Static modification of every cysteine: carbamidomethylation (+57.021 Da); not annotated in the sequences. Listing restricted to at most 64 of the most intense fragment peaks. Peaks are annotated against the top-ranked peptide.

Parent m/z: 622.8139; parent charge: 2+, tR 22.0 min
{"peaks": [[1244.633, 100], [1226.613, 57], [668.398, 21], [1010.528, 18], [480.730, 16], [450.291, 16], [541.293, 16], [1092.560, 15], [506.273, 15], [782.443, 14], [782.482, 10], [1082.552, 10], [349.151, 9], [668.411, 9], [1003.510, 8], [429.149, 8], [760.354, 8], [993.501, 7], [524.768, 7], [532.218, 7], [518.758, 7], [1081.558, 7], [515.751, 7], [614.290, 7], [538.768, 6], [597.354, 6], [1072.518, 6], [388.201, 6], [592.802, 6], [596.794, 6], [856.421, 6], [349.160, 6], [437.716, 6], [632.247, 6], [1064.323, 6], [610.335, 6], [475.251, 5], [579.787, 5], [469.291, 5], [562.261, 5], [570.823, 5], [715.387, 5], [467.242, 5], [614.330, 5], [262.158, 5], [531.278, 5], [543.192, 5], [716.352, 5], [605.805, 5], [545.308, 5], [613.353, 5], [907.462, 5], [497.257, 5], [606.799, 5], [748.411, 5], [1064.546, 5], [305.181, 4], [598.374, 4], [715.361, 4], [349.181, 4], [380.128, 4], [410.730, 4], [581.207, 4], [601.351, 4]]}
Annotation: 349.151: b3, 450.291: y3, 497.257: y8-NH3^2, 541.293: y9^2, 597.354: y4, 614.290: precursor-NH3^2, 668.398: y5, 782.443: y6, 993.501: y8-NH3, 1010.528: y8, 1064.546: y9-NH3, 1081.558: y9, 1244.633: precursor
Leading candidate: YANNNAFFKR
How sure: very high
Lower-ranked matches: none close
PTMs: none
Calculated mass: 1243.6098 Da
Error: +2.8 ppm
Matched intensity: 38%
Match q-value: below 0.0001
Protein match: Peroxidase 57 (PER57, Q43729)
Residues: 274-283
Measured neutral mass: 1243.613 Da
Order taken from the database: F8-R10

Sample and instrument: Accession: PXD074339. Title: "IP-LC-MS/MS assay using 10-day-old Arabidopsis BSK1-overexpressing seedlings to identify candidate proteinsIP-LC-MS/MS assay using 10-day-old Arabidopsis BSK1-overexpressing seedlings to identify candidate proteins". Derived from Arabidopsis thaliana. Cleaved with trypsin. MS2 spectra: CID, acquired on timsTOF Pro.